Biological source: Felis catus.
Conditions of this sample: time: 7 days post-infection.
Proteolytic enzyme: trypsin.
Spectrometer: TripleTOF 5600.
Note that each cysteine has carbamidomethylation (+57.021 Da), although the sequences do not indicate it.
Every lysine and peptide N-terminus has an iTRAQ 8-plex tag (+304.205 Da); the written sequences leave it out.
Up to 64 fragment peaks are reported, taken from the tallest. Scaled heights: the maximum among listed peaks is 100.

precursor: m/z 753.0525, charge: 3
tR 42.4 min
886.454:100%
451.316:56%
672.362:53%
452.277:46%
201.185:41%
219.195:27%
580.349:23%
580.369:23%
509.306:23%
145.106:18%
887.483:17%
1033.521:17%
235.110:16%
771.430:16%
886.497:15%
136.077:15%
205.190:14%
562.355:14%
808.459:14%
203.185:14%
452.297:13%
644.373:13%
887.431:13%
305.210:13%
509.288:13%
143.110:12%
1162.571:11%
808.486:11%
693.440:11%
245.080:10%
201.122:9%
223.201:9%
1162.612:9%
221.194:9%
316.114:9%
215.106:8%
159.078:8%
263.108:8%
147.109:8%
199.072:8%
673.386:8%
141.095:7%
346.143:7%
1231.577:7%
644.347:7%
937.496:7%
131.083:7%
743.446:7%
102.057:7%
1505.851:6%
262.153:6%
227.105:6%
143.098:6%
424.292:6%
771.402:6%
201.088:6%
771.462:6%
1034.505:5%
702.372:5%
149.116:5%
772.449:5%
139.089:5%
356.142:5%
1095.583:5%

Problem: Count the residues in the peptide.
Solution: It contains 14 residues.

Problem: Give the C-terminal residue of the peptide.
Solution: The residue is lysine (K).

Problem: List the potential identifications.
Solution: FGYVDFESAEDLEK [0.99]

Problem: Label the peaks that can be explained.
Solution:
136.077: imm. Y
201.088: int(AE)
305.210: tag ion
316.114: int(AED)
424.292: a1
451.316: y1
452.277: b1
509.306: b2
562.355: y2-H2O
580.349: y2
644.373: a3
672.362: b3
693.440: y3
771.430: b4
808.459: y4
886.454: b5
937.496: y5
1033.521: b6
1095.583: y7
1162.571: b7
1231.577: b8-H2O

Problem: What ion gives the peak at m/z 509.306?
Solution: m/z 509.306 is labelled b2, which refers to the first 2 residues (FG), charge 1+.